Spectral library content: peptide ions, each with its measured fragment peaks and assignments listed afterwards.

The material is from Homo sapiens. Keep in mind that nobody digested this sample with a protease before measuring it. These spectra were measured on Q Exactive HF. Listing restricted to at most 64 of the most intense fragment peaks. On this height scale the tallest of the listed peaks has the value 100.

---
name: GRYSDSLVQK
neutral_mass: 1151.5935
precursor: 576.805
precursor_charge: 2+
Mz: [83.666,83.674,83.682,84.045,84.082,86.097,101.072,110.072,120.081,129.103,130.087,130.737,130.751,130.763,136.076,147.113,186.124,199.108,221.085,228.135,239.095,239.151,240.135,257.161,258.145,275.172,283.177,285.010,294.145,299.063,303.021,314.173,333.103,355.071,373.080,374.240,376.191,393.225,410.210,411.236,415.038,418.995,499.083,544.771,559.296,567.308,567.803,574.358,579.253,666.287,751.373,779.371,820.414,850.444,878.439,929.016,939.480,1004.446,1006.499,1008.479,1135.581,1152.605,1153.491]
intensity: [1,2,5,3,4,3,4,1,1,12,4,1,5,2,5,5,2,1,1,1,4,1,3,5,8,4,4,2,1,4,2,1,1,15,3,2,1,1,3,5,1,2,1,1,1,1,2,3,8,3,3,19,7,12,25,1,1,3,8,1,12,100,5]
annotation: [null,null,null,"imm. Q-NH3","imm. K-NH3","imm. L/I","imm. Q",null,null,"y1-H2O","y1-NH3",null,null,null,"imm. Y","y1",null,null,null,null,null,null,null,"y2-H2O","y2-NH3","y2",null,null,null,null,null,null,null,null,null,"y3",null,null,null,null,null,null,null,null,null,null,"precursor-H2O²⁺","y5","b5","b6","a7","b7",null,"a8","b8",null,"y8",null,"b9",null,null,"precursor",null]
Probability correct: 99%